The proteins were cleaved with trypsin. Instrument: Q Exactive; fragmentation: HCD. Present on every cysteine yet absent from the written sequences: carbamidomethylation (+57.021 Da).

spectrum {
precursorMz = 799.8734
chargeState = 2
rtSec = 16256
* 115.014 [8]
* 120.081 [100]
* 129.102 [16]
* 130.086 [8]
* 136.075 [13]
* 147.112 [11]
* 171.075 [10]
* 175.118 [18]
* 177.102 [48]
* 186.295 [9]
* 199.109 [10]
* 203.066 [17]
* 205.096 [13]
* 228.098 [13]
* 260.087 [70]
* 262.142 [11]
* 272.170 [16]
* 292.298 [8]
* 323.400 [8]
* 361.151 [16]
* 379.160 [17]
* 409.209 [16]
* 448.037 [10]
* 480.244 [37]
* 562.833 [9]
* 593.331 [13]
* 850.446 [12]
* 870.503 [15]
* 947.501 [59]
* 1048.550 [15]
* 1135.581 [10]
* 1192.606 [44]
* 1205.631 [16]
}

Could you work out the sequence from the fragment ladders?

The precursor ion (m/z 799.8734, charge 2+) has a neutral mass of 1597.732 Da.

y ladder from the C-terminus, baseline water + proton = 19.018:
y1 147.112: +128.094 = K
y2 262.142: +115.030 = D
y3 409.209: +147.067 = F
y4 480.244: +71.035 = A
y5 593.331: +113.087 = L/I
y7 850.446: +257.115 = a gap that may be A + W, or E + Q (this step gives no order)
y8 947.501: +97.055 = P
y9 1048.550: +101.049 = T
y10 1135.581: +87.031 = S
y11 1192.606: +57.025 = G
What remains between the final y ion and the whole peptide (MH+)? 406.13 = a gap of unknown composition

Reading the b ions from the N-terminus, with a proton (1.007) as the start:
b2 203.066: +202.059 = a gap that may be A + M, or D + S (this step gives no order)
b3 260.087: +57.021 = G

Given the precursor mass, the b ion at 260.087 and the y ion at 1192.606 break bonds that are 147.05 apart: F

Sequence with mass gaps: (202.059 Da)GFGSTP(257.115 Da)LAFDK. Read L as L or I.

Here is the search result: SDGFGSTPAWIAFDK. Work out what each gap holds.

202.059 = SD (calculated 202.059)
257.115 = AW (calculated 257.116)
Peptide mass: 1597.741 Da (calculated).

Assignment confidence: probable, 90%
Matched peaks: 147.112 y1, 262.142 y2, 409.209 y3, 480.244 y4, 593.331 y5, 850.446 y7, 947.501 y8, 1048.550 y9, 1135.581 y10, 1192.606 y11, 203.066 b2, 260.087 b3, 129.102 y1-H2O, 130.086 y1-NH3, 177.102 internal GF-CO, 199.109 internal TP, 205.096 internal GF, 120.081 imm F